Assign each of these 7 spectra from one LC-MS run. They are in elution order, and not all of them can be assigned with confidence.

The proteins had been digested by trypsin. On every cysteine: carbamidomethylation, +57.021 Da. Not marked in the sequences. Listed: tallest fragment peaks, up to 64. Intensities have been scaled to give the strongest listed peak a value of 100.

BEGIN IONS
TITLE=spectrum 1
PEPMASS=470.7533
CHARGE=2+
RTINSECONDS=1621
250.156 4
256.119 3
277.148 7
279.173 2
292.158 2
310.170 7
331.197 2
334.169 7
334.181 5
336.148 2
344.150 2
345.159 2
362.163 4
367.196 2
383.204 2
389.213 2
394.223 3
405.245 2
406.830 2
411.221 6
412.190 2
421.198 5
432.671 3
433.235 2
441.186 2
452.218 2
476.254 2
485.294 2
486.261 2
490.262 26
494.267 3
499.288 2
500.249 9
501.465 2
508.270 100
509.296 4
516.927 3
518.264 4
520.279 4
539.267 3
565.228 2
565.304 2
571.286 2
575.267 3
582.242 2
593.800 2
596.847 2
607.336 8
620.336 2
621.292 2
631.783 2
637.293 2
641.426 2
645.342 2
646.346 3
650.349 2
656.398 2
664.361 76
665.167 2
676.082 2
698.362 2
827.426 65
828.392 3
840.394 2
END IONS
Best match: IYGVPTYK
Match confidence: high, 99%
Other possibilities: n/a
Elemental formula: C46H69N9O12
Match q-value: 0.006
Ions assigned: 310.17 -> y2 | 411.22 -> y3 | 508.27 -> y4 | 607.34 -> y5 | 664.36 -> y6 | 827.43 -> y7 | 277.15 -> b2 | 334.18 -> b3 | 433.24 -> b4 | 490.26 -> y4-18 | 646.35 -> y6-18 | 405.25 -> a4

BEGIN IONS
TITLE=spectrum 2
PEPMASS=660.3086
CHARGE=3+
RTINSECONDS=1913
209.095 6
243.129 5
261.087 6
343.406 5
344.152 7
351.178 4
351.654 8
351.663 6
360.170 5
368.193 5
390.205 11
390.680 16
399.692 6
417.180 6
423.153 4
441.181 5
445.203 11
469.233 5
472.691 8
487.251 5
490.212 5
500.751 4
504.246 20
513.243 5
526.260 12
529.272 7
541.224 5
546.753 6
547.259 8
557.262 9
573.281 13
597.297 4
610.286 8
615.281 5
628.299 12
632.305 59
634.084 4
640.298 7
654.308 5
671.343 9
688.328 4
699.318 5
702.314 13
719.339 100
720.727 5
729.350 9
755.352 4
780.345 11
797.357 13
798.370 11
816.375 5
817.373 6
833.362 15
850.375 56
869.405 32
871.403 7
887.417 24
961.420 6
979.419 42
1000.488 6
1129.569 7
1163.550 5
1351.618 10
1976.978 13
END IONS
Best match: ASNAGGVATSALEMSQNSQR
Match confidence: high, 99%
Other possibilities: n/a
Elemental formula: C77H131N27O32S
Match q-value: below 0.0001
Ions assigned: 390.21 -> y3 | 504.25 -> y4 | 632.31 -> y5 | 719.34 -> y6 | 360.17 -> y6^2 | 850.38 -> y7 | 979.42 -> y8 | 490.21 -> y8^2 | 546.75 -> y9^2 | 1163.55 -> y10 | 1351.62 -> y12 | 344.15 -> b4 | 557.26 -> b7 | 628.30 -> b8 | 729.35 -> b9 | 816.38 -> b10 | 887.42 -> b11 | 1000.49 -> b12 | 615.28 -> y5-17 | 702.31 -> y6-17 | 351.66 -> y6-17^2 | 833.36 -> y7-17 | 417.18 -> y7-17^2 | 961.42 -> y8-18 | 610.29 -> b8-18 | 798.37 -> b10-18 | 869.41 -> b11-18 | 529.27 -> a7 | 654.31 -> precursor-18^3 | 261.09 -> int EM | 547.26 -> y9^2+i

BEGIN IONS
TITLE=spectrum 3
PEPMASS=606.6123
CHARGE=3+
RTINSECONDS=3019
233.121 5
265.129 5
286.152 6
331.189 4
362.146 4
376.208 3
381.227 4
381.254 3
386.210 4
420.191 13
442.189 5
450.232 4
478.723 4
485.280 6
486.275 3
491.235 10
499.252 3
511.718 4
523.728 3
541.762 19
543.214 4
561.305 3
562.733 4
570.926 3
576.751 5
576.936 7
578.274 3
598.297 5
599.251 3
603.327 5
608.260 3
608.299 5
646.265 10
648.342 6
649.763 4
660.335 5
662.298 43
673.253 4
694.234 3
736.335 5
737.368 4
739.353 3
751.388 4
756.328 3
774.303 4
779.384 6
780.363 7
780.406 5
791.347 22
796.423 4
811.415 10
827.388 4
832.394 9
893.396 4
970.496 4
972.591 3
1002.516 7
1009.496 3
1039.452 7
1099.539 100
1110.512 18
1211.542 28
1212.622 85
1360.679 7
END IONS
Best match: AKWVYMFTEGNANMR
Match confidence: fairly high, 90%
Other possibilities: n/a
Elemental formula: C81H120N22O22S2
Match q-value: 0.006
Ions assigned: 491.24 -> y4 | 662.30 -> y6 | 791.35 -> y7 | 1039.45 -> y9 | 485.28 -> b4 | 648.34 -> b5 | 779.38 -> b6 | 511.72 -> y9-17^2 | 576.75 -> y10-18^2 | 1009.50 -> b8-18 | 751.39 -> a6

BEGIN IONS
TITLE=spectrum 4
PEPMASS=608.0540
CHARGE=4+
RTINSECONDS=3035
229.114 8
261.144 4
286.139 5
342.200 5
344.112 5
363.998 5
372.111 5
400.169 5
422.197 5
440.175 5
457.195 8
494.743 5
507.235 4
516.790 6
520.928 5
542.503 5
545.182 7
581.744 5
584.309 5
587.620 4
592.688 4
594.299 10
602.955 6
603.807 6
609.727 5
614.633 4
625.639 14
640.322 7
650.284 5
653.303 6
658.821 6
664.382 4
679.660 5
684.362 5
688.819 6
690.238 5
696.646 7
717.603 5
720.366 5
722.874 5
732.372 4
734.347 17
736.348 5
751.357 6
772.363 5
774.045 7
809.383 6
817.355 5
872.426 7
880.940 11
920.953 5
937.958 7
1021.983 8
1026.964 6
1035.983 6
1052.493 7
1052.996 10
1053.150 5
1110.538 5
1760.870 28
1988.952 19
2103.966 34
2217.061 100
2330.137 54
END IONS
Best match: VLLDNNPSPTREEVRDWFNK
Match confidence: fairly high, 90%
Other possibilities: n/a
Elemental formula: C107H165N31O34
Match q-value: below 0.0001
Ions assigned: 594.30 -> y4 | 1760.87 -> y14 | 880.94 -> y14^2 | 587.62 -> y14^3 | 937.96 -> y15^2 | 625.64 -> y15^3 | 1988.95 -> y16 | 2103.97 -> y17 | 1052.49 -> y17^2 | 2217.06 -> y18 | 2330.14 -> y19 | 872.43 -> y14-17^2 | 603.81 -> precursor-17^4 | 286.14 -> int SPT | 342.20 -> int LLD | 1053.00 -> y17^2+i

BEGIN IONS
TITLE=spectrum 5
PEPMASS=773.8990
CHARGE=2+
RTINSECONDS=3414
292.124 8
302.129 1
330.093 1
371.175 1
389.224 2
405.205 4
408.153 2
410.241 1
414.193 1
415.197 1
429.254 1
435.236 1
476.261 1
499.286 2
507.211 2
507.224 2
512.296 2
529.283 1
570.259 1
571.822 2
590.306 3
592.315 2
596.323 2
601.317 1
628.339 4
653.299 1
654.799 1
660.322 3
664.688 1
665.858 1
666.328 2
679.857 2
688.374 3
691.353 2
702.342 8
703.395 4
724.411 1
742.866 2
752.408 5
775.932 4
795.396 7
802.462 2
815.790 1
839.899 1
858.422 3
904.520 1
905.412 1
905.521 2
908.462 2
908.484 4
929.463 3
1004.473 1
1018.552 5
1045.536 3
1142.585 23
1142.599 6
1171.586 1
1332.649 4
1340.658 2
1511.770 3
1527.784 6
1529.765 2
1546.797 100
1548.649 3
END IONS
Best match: YQIPHISTGDIFR
Match confidence: fairly high, 90%
Other possibilities: n/a
Elemental formula: C71H107N19O20
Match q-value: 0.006
Ions assigned: 795.40 -> y7 | 908.48 -> y8 | 1045.54 -> y9 | 1142.60 -> y10 | 628.34 -> y11^2 | 292.12 -> b2 | 752.41 -> b6 | 691.35 -> y6-17 | 724.41 -> a6 | 1546.80 -> precursor

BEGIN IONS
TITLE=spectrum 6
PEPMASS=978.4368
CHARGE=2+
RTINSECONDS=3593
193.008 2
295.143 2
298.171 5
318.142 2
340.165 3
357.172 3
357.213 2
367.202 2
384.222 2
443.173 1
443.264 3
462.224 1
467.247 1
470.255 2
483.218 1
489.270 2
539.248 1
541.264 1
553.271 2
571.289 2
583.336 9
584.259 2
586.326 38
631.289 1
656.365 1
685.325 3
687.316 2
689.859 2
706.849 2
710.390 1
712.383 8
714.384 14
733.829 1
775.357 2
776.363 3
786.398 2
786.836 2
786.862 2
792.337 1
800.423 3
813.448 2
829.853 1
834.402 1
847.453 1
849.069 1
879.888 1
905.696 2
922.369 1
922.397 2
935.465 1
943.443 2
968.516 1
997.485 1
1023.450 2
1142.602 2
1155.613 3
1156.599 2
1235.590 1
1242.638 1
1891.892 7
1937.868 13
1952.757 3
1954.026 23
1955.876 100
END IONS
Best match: TPVSWNFTTM(+15.99)PSEEWK
Match confidence: fairly high, 90%
Other possibilities: n/a
Elemental formula: C89H126N20O28S
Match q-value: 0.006
Ions assigned: 462.22 -> y3 | 775.36 -> y6 | 922.40 -> y7 | 1023.45 -> y8 | 829.85 -> y13^2 | 298.17 -> b3 | 571.29 -> b5 | 685.33 -> b6 | 367.20 -> b4-18 | 553.27 -> b5-18 | 1955.88 -> precursor

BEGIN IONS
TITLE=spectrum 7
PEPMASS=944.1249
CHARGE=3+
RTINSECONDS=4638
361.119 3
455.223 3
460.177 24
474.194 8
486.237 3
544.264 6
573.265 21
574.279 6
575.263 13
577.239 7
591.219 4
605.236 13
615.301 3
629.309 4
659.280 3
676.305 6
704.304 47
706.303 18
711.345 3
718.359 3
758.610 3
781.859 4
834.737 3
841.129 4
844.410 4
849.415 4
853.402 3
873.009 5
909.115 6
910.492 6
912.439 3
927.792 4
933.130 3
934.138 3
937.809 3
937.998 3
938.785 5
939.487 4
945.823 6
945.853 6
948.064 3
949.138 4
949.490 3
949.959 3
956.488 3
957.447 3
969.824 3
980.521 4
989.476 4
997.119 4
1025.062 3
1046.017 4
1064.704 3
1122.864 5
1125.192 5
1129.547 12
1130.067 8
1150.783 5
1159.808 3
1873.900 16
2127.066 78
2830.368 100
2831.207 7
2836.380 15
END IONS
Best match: VCAELMPGVPQVGVFDTAFHQTMPAK
Match confidence: low, 60%
Other possibilities: another sequence or form (low, 40%)
Ions assigned: 1873.90 -> y17 | 2127.07 -> y20 | 1129.55 -> y21^2 | 460.18 -> b4 | 573.27 -> b5 | 704.30 -> b6 | 957.45 -> b9 | 676.31 -> a6 | 474.19 -> int CAEL